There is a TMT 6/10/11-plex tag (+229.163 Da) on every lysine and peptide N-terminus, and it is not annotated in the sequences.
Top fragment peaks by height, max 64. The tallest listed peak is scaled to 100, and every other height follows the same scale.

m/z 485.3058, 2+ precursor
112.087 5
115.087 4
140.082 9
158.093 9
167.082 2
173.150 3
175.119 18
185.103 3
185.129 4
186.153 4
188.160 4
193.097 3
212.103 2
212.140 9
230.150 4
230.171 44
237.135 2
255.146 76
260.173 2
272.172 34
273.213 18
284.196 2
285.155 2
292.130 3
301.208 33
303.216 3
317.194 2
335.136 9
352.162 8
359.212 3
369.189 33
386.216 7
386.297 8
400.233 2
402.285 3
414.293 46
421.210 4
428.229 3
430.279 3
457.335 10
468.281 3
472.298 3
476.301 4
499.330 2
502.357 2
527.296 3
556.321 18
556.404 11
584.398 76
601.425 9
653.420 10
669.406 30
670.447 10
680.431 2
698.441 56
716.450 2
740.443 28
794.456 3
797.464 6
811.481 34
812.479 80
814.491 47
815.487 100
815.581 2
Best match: ALAVNPR, 0.90
Elemental formula: C40[13C]4H77N12[15N]O11
Monoisotopic mass: 968.5970 Da
Error: +0.0 ppm
Share of listed intensity explained: 57%
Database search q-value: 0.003
Protein match: Talin 1 (TLN1, A0A8C0SER8)
Protein's organism: Canis lupus
Ion assignments:
  175.119 y1
  272.172 y2
  386.216 y3
  556.321 y5
  669.406 y6
  301.208 b1
  414.293 b2
  584.398 b4
  698.441 b5
  158.093 y1-NH3
  255.146 y2-NH3
  369.189 y3-NH3
  680.431 b5-H2O
  273.213 a1
  386.297 a2
  457.335 a3
  556.404 a4
  670.447 a5
  476.301 precursor-H2O^2+
  185.129 int(LA)
  212.103 int(NP)
  284.196 int(LAV)
  285.155 int(AVN)
  112.087 imm(R-NH3)
  230.171 intact tag

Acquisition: Sample species: Canis lupus familiaris. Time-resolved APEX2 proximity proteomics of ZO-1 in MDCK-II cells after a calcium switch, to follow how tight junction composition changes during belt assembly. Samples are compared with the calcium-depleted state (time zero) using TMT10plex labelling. Experimental condition: strain: MDCK-II. Protease for the digest: trypsin. Which instrument? Orbitrap Fusion Lumos.